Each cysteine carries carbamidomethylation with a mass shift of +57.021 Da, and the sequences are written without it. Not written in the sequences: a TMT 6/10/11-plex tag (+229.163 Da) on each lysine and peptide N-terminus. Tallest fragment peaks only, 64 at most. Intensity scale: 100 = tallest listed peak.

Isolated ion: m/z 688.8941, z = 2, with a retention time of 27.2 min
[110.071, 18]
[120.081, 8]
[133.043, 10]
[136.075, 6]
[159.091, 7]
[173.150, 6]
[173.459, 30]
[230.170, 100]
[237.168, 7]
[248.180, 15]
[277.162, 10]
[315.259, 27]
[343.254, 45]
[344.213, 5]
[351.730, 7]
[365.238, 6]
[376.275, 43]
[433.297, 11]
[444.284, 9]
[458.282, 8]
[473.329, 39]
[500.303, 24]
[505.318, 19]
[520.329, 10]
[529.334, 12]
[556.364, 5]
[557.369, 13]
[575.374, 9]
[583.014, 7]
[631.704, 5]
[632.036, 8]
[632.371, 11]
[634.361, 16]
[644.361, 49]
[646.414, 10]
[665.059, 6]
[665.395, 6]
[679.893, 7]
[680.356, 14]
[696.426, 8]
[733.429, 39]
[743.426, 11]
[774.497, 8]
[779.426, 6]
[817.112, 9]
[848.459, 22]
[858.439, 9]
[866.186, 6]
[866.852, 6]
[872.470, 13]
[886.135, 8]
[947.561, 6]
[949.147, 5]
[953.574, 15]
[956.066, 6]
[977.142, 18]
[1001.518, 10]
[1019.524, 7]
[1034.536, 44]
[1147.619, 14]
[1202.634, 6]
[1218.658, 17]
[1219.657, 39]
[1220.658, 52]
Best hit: IWDVEEK
Probability correct: 0.99
Mods: only the fixed ones
Elemental formula: C58[13C]8H103N11[15N]2O18
Calculated monoisotopic mass: 1375.7753 Da
Mass error: -1.2 ppm
Species: Homo sapiens
Peaks accounted for:
  376.275 y1+
  505.318 y2+
  634.361 y3+
  733.429 y4+
  848.459 y5+
  1034.536 y6+
  343.254 b1+
  529.334 b2+
  644.361 b3+
  743.426 b4+
  872.470 b5+
  1001.518 b6+
  315.259 a1+
  679.893 prec-H2O++
  159.091 W immonium
  230.170 intact tag

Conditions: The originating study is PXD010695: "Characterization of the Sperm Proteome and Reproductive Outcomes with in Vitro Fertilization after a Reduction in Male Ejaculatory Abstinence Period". This sample is of Homo sapiens origin. Conditions of this sample: material: sperm from semen; clinical group: normal. Enzyme used for proteolysis: trypsin. The measurements used Orbitrap Fusion as the mass spectrometer and HCD for fragmentation.